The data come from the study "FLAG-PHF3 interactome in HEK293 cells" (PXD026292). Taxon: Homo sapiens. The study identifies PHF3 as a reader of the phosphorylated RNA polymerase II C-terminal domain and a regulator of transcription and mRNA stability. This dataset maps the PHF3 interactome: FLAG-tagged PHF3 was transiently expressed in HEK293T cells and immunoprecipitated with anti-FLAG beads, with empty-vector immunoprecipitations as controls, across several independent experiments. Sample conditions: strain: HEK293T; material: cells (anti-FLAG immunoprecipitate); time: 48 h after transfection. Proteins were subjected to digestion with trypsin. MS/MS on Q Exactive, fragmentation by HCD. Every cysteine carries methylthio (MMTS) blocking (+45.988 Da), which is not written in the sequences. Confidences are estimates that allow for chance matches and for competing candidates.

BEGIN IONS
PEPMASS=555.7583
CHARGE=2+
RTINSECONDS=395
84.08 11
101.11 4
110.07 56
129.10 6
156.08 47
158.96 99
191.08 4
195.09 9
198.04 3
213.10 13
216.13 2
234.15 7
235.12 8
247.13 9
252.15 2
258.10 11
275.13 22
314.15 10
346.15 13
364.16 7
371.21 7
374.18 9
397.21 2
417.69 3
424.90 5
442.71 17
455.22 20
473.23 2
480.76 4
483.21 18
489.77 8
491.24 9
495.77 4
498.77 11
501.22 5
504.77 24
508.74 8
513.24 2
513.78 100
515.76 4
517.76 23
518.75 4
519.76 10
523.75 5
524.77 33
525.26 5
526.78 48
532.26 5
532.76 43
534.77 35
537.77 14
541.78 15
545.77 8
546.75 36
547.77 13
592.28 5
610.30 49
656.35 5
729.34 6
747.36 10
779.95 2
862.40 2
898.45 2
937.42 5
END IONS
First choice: EPHHPAQTGH
ID confidence: very high
Modified residues: none | Elemental formula: C47H67N17O15 | Share of listed intensity explained: 33% | Bond coverage: 8 of 9 | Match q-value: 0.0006 | Protein match: PHD finger protein 3 (PHF3, Q92576) | Peptide ends: one end was not made by the enzyme
Identified fragments: 156.08: y1, 213.10: y2, 314.15: y3, 513.24: y5, 610.30: y6, 747.36: y7, 374.18: y7(2+), 442.71: y8(2+), 491.24: y9(2+), 364.16: b3, 501.22: b4, 195.09: y2-H2O, 592.28: y6-H2O, 729.34: y7-H2O, 346.15: b3-H2O, 483.21: b4-H2O, 937.42: b9-H2O, 473.23: a4, 546.75: prec-H2O(2+), 110.07: immonium H